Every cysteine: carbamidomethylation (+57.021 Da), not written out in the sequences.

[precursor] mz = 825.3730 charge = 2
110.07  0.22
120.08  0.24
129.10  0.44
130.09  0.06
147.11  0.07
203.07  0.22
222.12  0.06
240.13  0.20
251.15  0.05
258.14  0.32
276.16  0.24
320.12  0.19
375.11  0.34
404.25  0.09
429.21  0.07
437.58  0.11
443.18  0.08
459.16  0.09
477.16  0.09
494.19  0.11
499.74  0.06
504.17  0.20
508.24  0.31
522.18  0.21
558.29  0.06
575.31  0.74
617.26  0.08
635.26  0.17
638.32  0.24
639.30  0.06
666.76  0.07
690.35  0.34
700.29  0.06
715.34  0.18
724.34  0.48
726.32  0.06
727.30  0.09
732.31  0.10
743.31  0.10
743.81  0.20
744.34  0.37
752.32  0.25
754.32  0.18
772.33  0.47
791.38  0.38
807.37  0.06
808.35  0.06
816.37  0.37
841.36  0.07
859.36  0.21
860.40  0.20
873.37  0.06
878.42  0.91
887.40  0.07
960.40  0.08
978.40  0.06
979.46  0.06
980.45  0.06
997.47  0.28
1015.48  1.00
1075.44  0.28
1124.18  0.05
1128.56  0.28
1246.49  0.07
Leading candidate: SDGDFLHSTN[+0.9840]GNKEK, almost certain
Backbone bonds with an ion: 11 of 14
Organism: Homo sapiens
Neutral mass: 1648.731 Da
Ion assignments: H immonium = 110.07, F immonium = 120.08, y1-H2O = 129.10, y1-NH3 = 130.09, y1 = 147.11, b2 = 203.07, int. LH = 251.15, y2-H2O = 258.14, y2 = 276.16, int. GDF = 320.12, b4 = 375.11, y3 = 404.25, int. GNKE = 429.21, a5 = 494.19, b5-H2O = 504.17, y9 2+ = 508.24, b5 = 522.18, y5-NH3 = 558.29, y5 = 575.31, b6-H2O = 617.26, b6 = 635.26, y11 2+ = 638.32, y6 = 690.35, y13-H2O 2+ = 715.34, y13 2+ = 724.34, b14-H2O 2+ = 743.31, a7 = 744.34, b14 2+ = 752.32, b7-H2O = 754.32, b7 = 772.33, y7 = 791.38, prec-H2O 2+ = 816.37, b8 = 859.36, y8 = 878.42, b9 = 960.40, y9-H2O = 997.47, y9 = 1015.48, b10 = 1075.44, y10 = 1128.56, b12 = 1246.49

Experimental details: Origin (species): Homo sapiens. Proteins were digested with trypsin. Spectra were acquired by HCD fragmentation.